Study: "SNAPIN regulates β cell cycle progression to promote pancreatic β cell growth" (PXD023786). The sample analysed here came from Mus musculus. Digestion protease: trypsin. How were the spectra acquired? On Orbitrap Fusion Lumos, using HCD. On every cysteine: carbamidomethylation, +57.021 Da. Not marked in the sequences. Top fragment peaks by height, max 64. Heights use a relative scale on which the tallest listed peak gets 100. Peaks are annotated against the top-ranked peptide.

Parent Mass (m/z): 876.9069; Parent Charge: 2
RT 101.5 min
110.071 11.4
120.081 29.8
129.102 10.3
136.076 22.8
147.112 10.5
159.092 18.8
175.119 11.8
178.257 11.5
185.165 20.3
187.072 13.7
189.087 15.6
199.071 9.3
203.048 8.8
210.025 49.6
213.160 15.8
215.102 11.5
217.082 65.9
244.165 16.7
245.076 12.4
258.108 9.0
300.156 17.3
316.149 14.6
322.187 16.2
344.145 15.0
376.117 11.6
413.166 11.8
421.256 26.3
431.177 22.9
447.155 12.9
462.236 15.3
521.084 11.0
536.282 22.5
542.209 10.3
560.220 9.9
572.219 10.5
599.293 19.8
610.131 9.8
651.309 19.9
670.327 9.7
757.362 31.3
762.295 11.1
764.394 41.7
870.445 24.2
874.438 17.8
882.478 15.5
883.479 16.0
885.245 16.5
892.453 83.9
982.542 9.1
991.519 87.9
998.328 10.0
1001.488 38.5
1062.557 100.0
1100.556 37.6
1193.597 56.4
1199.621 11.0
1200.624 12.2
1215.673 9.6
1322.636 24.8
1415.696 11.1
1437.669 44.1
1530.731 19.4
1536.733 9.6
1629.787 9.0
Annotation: 175.12 = y1; 322.19 = y2; 421.26 = y3; 536.28 = y4; 651.31 = y5; 764.39 = y6; 892.45 = y7; 991.52 = y8; 1062.56 = y9; 1193.60 = y10; 1322.64 = y11; 1437.67 = y12; 1536.73 = y13; 217.08 = b2; 316.15 = b3; 431.18 = b4; 560.22 = b5; 762.30 = b7; 874.44 = y7-H2O; 199.07 = b2-H2O; 413.17 = b4-H2O; 542.21 = b5-H2O; 189.09 = a2; 215.10 = internal VD; 245.08 = internal DE; 344.15 = internal EVD; 376.12 = internal DEM; 447.16 = internal DEMA; 120.08 = imm. F
Candidates, best first: {"SEVDEMAVQLDDVFR": "99%"}
Modifications: none | Molecular formula: C74H117N19O28S | Mass error: -2.5 ppm | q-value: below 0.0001 | Source protein: MORC family CW-type zinc finger protein 3 (Morc3, F7BJB9) | Protein positions: 810-824 | Protein's organism: Mus musculus